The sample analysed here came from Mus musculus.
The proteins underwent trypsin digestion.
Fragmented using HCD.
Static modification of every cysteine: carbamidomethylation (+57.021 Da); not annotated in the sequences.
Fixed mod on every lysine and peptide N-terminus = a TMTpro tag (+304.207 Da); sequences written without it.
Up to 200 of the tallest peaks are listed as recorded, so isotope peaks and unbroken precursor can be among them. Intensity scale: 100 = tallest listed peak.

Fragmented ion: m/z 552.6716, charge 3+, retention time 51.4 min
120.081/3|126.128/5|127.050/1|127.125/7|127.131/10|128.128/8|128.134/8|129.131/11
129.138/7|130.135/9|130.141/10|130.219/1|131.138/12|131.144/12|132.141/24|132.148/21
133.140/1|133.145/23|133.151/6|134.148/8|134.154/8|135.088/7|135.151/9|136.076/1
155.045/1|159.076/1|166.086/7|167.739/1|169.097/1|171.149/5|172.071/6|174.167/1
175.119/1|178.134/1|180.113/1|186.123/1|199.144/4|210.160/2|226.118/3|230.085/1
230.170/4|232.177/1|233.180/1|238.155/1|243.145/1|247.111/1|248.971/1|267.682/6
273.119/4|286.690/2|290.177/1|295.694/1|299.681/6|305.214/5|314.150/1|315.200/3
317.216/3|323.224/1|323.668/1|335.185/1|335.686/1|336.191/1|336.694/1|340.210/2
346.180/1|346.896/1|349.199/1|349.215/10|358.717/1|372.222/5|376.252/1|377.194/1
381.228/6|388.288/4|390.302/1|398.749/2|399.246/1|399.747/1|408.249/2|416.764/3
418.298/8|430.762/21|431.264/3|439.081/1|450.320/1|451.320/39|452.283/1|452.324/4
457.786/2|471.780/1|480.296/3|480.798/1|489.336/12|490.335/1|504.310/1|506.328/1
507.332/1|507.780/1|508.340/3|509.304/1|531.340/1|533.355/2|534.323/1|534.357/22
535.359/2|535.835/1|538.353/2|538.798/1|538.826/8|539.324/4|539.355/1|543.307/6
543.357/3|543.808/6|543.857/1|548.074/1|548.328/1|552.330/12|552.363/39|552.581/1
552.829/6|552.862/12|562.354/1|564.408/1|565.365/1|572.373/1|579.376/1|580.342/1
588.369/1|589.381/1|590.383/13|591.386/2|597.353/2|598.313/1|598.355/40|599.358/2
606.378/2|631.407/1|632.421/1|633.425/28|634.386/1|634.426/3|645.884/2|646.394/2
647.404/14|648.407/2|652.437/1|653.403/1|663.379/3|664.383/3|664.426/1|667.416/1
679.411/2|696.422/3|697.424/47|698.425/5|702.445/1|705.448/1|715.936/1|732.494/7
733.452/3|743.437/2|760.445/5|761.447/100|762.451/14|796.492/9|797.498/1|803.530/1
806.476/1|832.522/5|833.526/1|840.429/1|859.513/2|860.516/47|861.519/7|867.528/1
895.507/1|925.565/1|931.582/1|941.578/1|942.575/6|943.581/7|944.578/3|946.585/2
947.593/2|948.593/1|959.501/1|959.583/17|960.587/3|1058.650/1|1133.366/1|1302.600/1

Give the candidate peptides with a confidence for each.
LATGNVVVM[Oxidation]K
P(correct): 99%

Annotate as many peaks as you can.
tag reporter = 126.128; tag reporter = 127.125; tag reporter = 127.131; tag reporter = 128.128; tag reporter = 128.134; tag reporter = 129.131; tag reporter = 129.138; tag reporter = 130.135; tag reporter = 130.141; tag reporter = 131.138; tag reporter = 131.144; tag reporter = 132.141; tag reporter = 132.148; tag reporter = 133.140; tag reporter = 133.145; tag reporter = 133.151; tag reporter = 134.148; tag reporter = 134.154; tag reporter = 135.151; internal-TG = 159.076; internal-VV-CO = 171.149; internal-GN = 172.071; internal-VV = 199.144; internal-VM[Oxidation] = 247.111; y2-CH4SO²⁺ = 267.682; internal-TGN = 273.119; y2²⁺ = 299.681; whole tag = 305.214; y3-CH4SO²⁺ = 317.216; internal-VVM[Oxidation] = 346.180; y3²⁺ = 349.215; a1 = 390.302; y4²⁺ = 398.749; b1 = 418.298; y1 = 451.320; y1 13C = 452.324; b2 = 489.336; b2 13C = 490.335; p-CH4SO³⁺ = 531.340; y2-CH4SO = 534.357; y2-CH4SO 13C = 535.359; b3-H2O = 572.373; y2-H2O = 580.342; b3 = 590.383; b3 13C = 591.386; y2 = 598.355; y2 13C = 599.358; y3-CH4SO = 633.425; y3-CH4SO 13C = 634.426; b4 = 647.404; b4 13C = 648.407; y3-H2O = 679.411; y3 = 697.424; y3 13C = 698.425; y4-CH4SO = 732.494; a5 = 733.452; b5-H2O = 743.437; b5 = 761.447; b5 13C = 762.451; y4 = 796.492; y4 13C = 797.498; a6 = 832.522; a6 13C = 833.526; b6 = 860.516; b6 13C = 861.519; b7-H2O = 941.578; b7 = 959.583; b7 13C = 960.587; b8 = 1058.650

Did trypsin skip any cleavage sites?
No missed sites.